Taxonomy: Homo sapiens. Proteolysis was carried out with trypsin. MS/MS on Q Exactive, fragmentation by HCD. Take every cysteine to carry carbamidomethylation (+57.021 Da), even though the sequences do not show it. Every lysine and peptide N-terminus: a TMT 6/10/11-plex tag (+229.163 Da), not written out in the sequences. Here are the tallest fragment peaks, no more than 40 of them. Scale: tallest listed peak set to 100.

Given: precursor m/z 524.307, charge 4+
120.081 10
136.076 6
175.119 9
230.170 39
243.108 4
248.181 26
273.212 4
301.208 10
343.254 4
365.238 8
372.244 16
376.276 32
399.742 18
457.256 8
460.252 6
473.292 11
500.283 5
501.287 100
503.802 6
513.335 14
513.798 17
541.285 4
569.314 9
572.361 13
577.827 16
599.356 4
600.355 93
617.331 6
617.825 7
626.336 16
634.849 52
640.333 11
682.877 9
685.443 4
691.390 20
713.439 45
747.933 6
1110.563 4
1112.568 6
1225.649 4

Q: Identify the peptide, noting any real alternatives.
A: AAEVLINQLDREHK
Reliability: firm
Alternative assignments: none in contention

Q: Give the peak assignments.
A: 230.17 -> cleaved tag | 243.11 -> internal NQ | 273.21 -> a1 | 301.21 -> b1 | 372.24 -> b2 | 376.28 -> y1 | 399.74 -> y4(2+) | 457.26 -> y5(2+) | 473.29 -> a3 | 501.29 -> b3 | 513.34 -> y2 | 513.80 -> y6(2+) | 569.31 -> y7-NH3(2+) | 572.36 -> a4 | 577.83 -> y7(2+) | 600.36 -> b4 | 626.34 -> y8-NH3(2+) | 634.85 -> y8(2+) | 682.88 -> y9-NH3(2+) | 685.44 -> a5 | 691.39 -> y9(2+) | 713.44 -> b5 | 747.93 -> y10(2+)

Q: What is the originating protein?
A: Cytoplasmic dynein 2 heavy chain 1 (DYNC2H1, Q8NCM8), residues 3171 to 3184.

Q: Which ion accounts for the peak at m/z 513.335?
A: m/z 513.335 is labelled y2, which refers to the last 2 residues (HK), charge 1+.